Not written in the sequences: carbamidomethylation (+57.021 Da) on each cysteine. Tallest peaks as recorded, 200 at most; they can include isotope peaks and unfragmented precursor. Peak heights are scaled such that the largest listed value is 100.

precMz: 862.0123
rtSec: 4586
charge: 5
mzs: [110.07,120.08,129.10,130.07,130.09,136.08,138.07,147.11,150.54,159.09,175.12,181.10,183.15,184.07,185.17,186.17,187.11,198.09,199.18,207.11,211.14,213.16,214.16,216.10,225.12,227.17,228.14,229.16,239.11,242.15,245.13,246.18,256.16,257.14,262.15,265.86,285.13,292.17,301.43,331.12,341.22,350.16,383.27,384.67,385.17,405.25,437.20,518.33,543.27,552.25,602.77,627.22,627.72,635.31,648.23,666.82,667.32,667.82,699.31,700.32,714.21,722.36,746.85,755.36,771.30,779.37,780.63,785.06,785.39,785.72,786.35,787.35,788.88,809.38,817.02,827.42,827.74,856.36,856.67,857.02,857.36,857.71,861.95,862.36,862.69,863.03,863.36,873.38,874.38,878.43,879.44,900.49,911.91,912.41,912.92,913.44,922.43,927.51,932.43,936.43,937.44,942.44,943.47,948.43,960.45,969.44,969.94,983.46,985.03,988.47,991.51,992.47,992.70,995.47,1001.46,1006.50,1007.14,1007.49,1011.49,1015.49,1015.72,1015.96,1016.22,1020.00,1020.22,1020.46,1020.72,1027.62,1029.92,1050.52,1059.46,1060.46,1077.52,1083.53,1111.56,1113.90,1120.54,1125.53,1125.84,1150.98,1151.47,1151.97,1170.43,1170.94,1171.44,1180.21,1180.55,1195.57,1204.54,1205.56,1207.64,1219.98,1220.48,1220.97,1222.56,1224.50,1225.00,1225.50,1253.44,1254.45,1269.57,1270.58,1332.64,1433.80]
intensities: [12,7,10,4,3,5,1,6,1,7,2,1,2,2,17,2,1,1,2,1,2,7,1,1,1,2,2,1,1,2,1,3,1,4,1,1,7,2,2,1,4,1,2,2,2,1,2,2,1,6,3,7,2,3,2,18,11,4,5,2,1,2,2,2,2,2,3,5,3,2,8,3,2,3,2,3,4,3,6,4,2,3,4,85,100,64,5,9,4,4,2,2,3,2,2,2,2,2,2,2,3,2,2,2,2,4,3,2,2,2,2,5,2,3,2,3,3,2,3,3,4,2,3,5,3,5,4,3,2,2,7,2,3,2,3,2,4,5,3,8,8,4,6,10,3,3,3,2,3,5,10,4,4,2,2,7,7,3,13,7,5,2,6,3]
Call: VLQSDVQYCVLNHHGFITAYNTHTHTPIWSSFTM(ox)ER
Certainty: highly likely, 90%
Lower-ranked matches: none
Modifications: oxidation on M34; Explained intensity: 17%; Cleavages seen: 10 of 35; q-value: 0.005; Protein match: Venom phosphodiesterase CdcPDE (LOC100536156, A0AC58HZM9); Residues: 604-639; Neutral mass: 4305.025 Da; Residues the ladder does not order: V1-L2, S4-D5, V6-T26, P27-I28, T33-E35
What each peak is: 110.07 (imm. H) | 120.08 (imm. F) | 136.08 (imm. Y) | 159.09 (imm. W) | 175.12 (y1) | 185.17 (a2) | 186.17 (a2 isotope) | 213.16 (b2) | 214.16 (b2 isotope) | 331.12 (internal-QSD) | 341.22 (b3) | 350.16 (y5(2+)) | 384.67 (y6-H2O(2+)) | 385.17 (y6-NH3(2+)) | 437.20 (y7(2+)) | 543.27 (b5) | 552.25 (y4) | 635.31 (y10(2+)) | 699.31 (y5) | 786.35 (y6) | 787.35 (y6 isotope) | 809.38 (y7-CH4SO) | 856.36 (y7-NH3) | 857.36 (y7-NH3 isotope) | 873.38 (y7) | 874.38 (y7 isotope) | 1059.46 (y8) | 1060.46 (y8 isotope) | 1083.53 (b19-NH3(2+)) | 1269.57 (y10) | 1270.58 (y10 isotope)

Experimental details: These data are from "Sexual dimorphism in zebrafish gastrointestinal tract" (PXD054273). Sample: Danio rerio. The sample: material: gastrointestinal tract. Digest: trypsin. Instrument: Q Exactive HF (fragmentation by HCD).